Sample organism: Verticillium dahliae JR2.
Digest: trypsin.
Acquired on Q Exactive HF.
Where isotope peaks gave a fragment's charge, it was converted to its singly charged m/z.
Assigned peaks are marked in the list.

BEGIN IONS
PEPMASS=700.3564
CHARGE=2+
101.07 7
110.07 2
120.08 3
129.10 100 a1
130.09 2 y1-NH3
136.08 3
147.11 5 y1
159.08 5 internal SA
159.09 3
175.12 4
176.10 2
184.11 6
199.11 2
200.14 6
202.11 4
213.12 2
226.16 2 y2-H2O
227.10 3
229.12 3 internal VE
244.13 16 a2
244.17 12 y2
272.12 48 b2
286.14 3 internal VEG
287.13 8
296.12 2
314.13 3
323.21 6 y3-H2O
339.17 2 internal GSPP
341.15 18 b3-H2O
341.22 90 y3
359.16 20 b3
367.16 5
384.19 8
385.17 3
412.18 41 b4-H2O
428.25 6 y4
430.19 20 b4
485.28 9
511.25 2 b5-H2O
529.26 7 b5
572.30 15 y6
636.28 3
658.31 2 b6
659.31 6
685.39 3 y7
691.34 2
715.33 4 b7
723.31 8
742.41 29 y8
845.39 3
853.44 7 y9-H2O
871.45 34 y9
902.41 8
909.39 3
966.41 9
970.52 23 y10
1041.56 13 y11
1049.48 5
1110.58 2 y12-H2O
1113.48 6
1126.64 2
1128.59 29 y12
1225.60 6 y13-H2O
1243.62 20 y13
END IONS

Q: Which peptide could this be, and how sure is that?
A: [+57.0215]-VDSAVEGLSGSPPK (confidence 0.85); or something else (confidence 0.15)